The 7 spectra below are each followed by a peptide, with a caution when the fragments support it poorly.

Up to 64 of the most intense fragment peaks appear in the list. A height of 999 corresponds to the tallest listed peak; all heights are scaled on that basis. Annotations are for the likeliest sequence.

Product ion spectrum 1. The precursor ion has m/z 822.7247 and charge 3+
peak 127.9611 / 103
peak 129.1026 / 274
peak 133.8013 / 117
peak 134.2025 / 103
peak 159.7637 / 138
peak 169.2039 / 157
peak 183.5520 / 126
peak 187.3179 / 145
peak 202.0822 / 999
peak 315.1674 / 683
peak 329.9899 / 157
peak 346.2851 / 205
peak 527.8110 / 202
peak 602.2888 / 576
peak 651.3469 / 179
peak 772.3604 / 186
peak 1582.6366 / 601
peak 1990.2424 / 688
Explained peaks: none made
Ranking: no peptide assigned
Neutral mass: 2465.152 Da

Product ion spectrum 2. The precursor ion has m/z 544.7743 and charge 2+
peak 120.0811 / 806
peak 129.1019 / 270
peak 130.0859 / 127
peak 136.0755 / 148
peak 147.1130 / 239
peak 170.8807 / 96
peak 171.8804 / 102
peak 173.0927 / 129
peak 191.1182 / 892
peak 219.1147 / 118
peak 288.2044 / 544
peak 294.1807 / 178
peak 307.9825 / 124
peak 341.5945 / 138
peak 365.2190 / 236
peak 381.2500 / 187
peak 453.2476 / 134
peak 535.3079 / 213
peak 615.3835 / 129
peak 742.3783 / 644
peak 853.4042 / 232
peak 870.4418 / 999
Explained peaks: 870.4418 [y7+], 191.1182 [a2+], 120.0811 [imm(F)], 742.3783 [y6+], 129.1019 [y1-H2O+], 147.1130 [y1+], 365.2190 [y3+], 853.4042 [y7-NH3+], 294.1807 [y2+], 136.0755 [imm(Y)], 130.0859 [y1-NH3+], 219.1147 [b2+]
Ranking: {"AFQDYVAFK": "90%"}
Chemical formula: C53H73N11O14; Share of listed intensity explained: 73%; Neutral mass: 1087.534 Da; Stretches of unproven order: A1-F2, D4-V6

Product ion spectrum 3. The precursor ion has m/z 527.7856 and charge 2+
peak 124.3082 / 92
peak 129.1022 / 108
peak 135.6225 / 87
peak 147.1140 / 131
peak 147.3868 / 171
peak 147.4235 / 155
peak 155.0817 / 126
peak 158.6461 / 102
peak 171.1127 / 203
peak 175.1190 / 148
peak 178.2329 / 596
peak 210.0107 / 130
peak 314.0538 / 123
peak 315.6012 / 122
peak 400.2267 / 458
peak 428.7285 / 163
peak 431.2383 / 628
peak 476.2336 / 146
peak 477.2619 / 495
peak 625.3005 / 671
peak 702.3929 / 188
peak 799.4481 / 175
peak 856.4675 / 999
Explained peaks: none made
Ranking: no peptide assigned
Neutral mass: 1053.557 Da

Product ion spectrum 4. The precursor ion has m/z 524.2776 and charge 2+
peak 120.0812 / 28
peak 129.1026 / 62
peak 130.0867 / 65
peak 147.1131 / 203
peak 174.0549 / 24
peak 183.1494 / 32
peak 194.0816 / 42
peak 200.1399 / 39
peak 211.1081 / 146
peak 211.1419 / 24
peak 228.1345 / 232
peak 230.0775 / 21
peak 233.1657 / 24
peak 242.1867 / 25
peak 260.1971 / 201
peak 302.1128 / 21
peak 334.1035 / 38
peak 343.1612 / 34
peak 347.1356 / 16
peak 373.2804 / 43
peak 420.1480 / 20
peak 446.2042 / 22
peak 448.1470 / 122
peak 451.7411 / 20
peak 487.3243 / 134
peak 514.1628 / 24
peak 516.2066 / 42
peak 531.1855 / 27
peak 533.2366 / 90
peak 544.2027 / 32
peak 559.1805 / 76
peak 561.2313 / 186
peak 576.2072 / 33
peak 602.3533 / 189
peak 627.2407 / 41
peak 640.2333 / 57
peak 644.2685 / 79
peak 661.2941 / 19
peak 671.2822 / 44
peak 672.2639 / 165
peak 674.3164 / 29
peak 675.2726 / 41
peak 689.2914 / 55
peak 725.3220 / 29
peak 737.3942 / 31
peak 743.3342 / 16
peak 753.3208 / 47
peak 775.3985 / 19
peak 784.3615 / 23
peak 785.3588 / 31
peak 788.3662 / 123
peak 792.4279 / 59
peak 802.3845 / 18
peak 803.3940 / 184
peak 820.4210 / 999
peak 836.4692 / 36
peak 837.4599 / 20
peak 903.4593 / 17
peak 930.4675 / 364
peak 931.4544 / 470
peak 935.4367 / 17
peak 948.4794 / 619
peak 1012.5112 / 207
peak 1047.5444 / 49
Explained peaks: none made
Ranking: unidentified
Neutral mass: 1046.541 Da

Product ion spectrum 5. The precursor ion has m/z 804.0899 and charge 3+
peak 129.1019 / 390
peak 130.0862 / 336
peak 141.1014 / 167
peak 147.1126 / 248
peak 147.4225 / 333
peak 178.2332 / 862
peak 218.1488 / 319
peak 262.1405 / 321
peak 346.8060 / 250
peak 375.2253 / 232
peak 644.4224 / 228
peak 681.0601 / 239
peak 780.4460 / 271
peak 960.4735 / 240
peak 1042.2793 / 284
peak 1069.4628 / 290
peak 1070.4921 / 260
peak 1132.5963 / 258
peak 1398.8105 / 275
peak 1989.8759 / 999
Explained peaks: none made
Ranking: unknown
Neutral mass: 2409.248 Da

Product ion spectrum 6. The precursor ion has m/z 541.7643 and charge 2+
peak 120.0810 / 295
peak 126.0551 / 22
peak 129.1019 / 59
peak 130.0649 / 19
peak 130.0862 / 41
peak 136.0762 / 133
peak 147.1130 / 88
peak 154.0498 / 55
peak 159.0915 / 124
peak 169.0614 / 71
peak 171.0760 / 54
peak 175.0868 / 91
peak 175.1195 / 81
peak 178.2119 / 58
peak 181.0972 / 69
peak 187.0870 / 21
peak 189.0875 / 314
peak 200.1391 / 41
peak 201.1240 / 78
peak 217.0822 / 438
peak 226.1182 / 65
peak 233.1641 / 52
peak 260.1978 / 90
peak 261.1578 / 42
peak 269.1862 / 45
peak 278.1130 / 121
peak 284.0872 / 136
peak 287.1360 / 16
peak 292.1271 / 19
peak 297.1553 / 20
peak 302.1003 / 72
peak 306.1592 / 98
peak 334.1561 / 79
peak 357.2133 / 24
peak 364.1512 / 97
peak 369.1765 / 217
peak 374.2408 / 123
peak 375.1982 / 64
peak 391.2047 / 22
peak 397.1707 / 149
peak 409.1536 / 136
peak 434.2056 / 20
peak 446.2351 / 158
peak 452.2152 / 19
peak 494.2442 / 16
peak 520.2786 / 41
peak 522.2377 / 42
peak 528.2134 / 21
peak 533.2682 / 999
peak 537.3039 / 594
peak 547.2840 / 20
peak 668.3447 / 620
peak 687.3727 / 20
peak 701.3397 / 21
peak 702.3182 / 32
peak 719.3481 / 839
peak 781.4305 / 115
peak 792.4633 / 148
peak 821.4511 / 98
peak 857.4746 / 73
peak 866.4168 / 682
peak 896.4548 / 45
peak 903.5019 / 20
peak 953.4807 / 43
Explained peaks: 668.3447 [y5+], 537.3039 [y4+], 397.1707 [b4-H2O+], 284.0872 [b3-H2O+], 409.1536 [int. MYN], 136.0762 [imm(Y)], 374.2408 [y3+], 781.4305 [y6+], 260.1978 [y2+], 147.1130 [y1+], 302.1003 [b3+], 169.0614 [b2-H2O+], 129.1019 [y1-H2O+], 896.4548 [y7+], 953.4807 [y8+], 522.2377 [int. LMYN], 520.2786 [y4-NH3+], 130.0862 [y1-NH3+], 357.2133 [y3-NH3+], 528.2134 [b5-H2O+]
Ranking: {"EGDLMYNIK": "99%"}
Chemical formula: C47H75N11O16S; Share of listed intensity explained: 31%; Neutral mass: 1081.514 Da; Stretches of unproven order: none

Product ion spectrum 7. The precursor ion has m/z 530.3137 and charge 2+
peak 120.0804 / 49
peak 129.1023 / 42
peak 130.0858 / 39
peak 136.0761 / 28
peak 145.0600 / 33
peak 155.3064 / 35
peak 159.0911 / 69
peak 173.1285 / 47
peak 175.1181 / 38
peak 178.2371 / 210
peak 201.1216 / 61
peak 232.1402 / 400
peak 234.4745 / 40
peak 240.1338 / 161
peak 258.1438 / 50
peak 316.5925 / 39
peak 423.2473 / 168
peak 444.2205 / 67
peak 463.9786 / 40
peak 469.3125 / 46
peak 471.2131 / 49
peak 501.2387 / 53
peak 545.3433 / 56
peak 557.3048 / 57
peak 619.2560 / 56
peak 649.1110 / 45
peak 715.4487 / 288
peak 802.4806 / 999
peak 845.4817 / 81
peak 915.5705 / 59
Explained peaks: 802.4806 [y7+], 715.4487 [y6+], 240.1338 [b3-H2O+], 159.0911 [imm(W)], 444.2205 [int. SGIW], 201.1216 [int. SI], 915.5705 [y8+], 545.3433 [y4+], 258.1438 [b3+], 173.1285 [int. SI-CO], 129.1023 [y1-H2O+], 130.0858 [y1-NH3+], 145.0600 [b2+]
Ranking: {"GSISGIWIVK": "85%"}
Chemical formula: C50H82N12O13; Share of listed intensity explained: 58%; Neutral mass: 1058.613 Da; Stretches of unproven order: G1-S2, G5-I6, W7-K10

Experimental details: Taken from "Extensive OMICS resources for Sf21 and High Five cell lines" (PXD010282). Organisms in this study: Spodoptera frugiperda and Trichoplusia ni. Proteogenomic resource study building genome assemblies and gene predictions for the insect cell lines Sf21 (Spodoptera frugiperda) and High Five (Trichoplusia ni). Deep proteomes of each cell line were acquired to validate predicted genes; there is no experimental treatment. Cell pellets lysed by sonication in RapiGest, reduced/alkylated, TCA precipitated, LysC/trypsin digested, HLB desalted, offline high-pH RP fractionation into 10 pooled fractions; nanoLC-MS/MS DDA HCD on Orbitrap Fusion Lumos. The protease used was trypsin. Peaks come from MaxQuant's processed lists, in which most multiply charged fragments are given as 1+.